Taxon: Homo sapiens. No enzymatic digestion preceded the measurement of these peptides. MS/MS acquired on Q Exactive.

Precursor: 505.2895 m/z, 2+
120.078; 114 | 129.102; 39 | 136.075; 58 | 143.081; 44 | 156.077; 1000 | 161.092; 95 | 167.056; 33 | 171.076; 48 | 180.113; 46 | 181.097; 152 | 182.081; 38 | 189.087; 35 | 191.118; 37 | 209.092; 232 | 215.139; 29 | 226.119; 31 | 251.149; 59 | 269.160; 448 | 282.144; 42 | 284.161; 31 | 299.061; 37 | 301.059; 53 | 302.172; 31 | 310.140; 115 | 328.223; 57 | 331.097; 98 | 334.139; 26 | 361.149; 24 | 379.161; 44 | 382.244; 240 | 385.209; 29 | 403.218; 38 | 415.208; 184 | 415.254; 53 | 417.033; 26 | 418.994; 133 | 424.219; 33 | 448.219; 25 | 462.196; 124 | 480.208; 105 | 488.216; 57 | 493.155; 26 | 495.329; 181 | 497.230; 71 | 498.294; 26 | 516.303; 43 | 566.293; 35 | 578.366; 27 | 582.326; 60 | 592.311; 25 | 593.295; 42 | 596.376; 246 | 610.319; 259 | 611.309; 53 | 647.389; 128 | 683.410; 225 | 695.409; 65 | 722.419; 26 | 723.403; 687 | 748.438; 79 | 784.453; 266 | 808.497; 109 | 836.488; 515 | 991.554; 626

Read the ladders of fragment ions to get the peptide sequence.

Precursor neutral mass is 1008.564 Da (m/z 505.2895, charge state 2+).

y ions in order from the C-terminus, measured from water plus a proton (19.018):
y1 156.077: +137.059 = H
y2 269.160: +113.083 = L/I
y3 382.244: +113.084 = L/I
y4 495.329: +113.085 = L/I
y5 596.376: +101.047 = T
y6 683.410: +87.034 = S
y7 784.453: +101.043 = T
Delta mass, final y ion to intact peptide (MH+): 225.12 = perhaps P + Q (order unknown)

That gives (225.12 Da)TSTLLLH; these steps do not settle the rest. Leu and Ile weigh the same, so both are written L.

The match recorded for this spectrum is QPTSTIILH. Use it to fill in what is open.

- QP: calculated 225.111, observed 225.12
Peptide mass: 1008.560 Da (calculated).

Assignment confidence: confident, 99%
Peak identities:
- y_1, 156.077
- int TS-CO, 161.092
- int TS-H2O, 171.076
- int TS, 189.087
- b_2-NH3, 209.092
- int TI, 215.139
- b_2, 226.119
- y_2-H2O, 251.149
- y_2, 269.160
- int STI-H2O, 284.161
- int STI, 302.172
- b_3-NH3, 310.140
- int TII, 328.223
- y_3, 382.244
- int TSTI, 403.218
- int STII, 415.254
- y_4, 495.329
- b_5-H2O, 497.230
- y_5-H2O, 578.366
- y_5, 596.376
- b_6-H2O, 610.319
- b_6-NH3, 611.309
- y_6, 683.410
- b_7-H2O, 723.403
- y_7, 784.453
- b_8-H2O, 836.488